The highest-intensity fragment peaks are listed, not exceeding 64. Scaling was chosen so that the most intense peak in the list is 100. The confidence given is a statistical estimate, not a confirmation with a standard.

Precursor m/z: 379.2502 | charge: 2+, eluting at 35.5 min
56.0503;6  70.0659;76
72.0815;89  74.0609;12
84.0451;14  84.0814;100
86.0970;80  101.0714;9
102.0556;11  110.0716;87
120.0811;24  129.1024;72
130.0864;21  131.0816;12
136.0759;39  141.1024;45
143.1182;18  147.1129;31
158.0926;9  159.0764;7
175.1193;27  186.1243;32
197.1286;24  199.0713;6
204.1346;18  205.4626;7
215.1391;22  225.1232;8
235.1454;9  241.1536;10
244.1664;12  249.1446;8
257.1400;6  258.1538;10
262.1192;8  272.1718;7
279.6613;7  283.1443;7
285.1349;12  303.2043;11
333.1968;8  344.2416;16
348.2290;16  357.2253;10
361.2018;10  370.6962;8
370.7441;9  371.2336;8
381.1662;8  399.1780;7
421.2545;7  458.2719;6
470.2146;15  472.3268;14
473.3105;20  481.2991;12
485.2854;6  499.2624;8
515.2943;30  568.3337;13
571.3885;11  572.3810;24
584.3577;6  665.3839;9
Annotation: 147.1129 y1, 204.1346 y2, 303.2043 y3, 473.3105 y5, 572.3810 y6, 186.1243 b1, 129.1024 y1-H2O, 130.0864 y1-NH3, 72.0815 V immonium, 84.0814 K-NH3 immonium, 86.0970 L/I immonium
Suggested sequence: [+57.0215]-KVGIVGK (prob. 60%); alternatively K[+57.0215]VGIVGK (prob. 30%)
Same sequence; the site is what is uncertain.
Protein match: Large ribosomal subunit protein eL43 (RPL37A, P61513)
Location: 7-13
Taxon: Homo sapiens
Neutral mass: 756.486 Da

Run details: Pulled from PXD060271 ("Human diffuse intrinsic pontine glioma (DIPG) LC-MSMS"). Organism(s): Homo sapiens. enzyme=trypsin. Fragmentation was carried out by HCD, with Q Exactive HF as the instrument.